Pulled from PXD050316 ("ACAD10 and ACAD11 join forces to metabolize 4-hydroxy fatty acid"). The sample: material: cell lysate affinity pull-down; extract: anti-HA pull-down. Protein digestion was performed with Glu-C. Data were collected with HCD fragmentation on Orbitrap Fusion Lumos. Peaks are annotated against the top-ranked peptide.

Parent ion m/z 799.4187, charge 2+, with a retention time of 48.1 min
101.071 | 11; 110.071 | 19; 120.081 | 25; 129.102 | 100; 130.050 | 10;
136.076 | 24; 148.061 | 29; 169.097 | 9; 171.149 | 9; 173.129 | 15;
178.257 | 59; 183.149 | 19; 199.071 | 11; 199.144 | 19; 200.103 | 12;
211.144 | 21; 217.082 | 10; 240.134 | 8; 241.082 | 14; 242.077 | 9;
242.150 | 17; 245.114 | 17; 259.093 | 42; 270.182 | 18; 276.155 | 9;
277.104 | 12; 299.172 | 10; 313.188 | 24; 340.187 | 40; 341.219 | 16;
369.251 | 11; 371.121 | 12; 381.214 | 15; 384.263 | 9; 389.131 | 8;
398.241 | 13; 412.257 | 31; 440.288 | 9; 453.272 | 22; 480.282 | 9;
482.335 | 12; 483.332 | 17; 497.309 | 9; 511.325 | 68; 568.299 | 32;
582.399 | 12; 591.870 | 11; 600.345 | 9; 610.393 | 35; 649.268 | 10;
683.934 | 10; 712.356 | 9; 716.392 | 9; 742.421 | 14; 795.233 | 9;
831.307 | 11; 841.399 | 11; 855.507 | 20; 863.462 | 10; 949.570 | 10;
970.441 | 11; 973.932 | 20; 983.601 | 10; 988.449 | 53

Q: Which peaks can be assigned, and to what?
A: 101.071 is immonium Q | 130.050 is y1-H2O | 148.061 is y1 | 171.149 is a2 | 199.144 is b2 | 259.093 is y2-H2O | 277.104 is y2 | 299.172 is internal QAV | 313.188 is internal LQA | 340.187 is internal PLE | 341.219 is internal VLQ | 389.131 is internal DGSE | 412.257 is internal VLQA | 440.288 is b4 | 453.272 is internal PLEI | 483.332 is a5 | 511.325 is b5 | 568.299 is internal PLEID | 582.399 is a6 | 610.393 is b6 | 649.268 is y6 | 949.570 is b9 | 970.441 is y9-H2O | 988.449 is y9

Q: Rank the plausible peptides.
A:
  VVLQAVPLEIDGSEE: 99%

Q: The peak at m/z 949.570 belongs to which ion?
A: Assignment for m/z 949.570: b9, i.e. the first 9 residues (VVLQAVPLE), charge 1+.

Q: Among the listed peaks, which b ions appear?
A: b2, b4, b5, b6 and b9.

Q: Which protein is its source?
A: RRP12-like protein (RRP12, Q5JTH9), residues 546 to 560.

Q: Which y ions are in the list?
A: y1, y2, y6 and y9.